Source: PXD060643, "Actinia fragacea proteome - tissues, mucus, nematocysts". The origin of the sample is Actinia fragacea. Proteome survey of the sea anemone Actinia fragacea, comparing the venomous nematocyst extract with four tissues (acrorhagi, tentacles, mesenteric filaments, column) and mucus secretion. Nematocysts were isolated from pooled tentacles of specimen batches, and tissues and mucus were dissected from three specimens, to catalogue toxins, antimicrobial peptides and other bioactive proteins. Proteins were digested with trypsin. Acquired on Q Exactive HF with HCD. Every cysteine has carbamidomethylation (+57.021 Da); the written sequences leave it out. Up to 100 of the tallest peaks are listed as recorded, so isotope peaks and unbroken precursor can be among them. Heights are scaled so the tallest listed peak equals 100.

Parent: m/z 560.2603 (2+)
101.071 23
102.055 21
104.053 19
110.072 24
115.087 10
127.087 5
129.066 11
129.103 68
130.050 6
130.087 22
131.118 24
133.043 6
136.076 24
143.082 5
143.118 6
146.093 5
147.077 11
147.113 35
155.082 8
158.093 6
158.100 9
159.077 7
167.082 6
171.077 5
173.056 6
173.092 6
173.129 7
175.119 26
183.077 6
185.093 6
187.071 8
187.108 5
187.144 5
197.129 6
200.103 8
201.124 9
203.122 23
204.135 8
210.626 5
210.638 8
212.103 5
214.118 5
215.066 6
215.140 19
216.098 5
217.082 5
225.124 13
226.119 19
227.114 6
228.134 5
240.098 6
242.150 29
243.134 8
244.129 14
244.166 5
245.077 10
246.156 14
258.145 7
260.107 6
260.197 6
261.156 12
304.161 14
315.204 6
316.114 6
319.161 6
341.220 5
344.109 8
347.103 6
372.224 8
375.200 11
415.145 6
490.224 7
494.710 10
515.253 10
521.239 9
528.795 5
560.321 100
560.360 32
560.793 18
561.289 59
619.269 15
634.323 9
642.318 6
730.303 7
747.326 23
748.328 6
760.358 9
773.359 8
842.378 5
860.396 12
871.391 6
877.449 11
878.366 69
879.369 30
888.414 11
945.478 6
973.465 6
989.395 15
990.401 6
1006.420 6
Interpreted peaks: 101.071 imm. Q; 102.055 imm. E; 104.053 imm. M; 158.093 y1-NH3; 175.119 y1; 225.124 b2-NH3; 242.150 b2; 246.156 y2; 316.114 int(DEA); 375.200 y3; 490.224 y4; 494.710 y8-H2O^2; 619.269 y5; 730.303 y6-NH3; 747.326 y6; 748.328 y6+i; 878.366 y7; 879.369 y7+i; 989.395 y8-NH3; 990.401 y8-NH3+i; 1006.420 y8
Peptide candidates:
* IQMQEDEAR (99%)
PTMs: none
Elemental formula: C44H74N14O18S
Calculated monoisotopic mass: 1118.5026 Da
Stretches of unproven order: none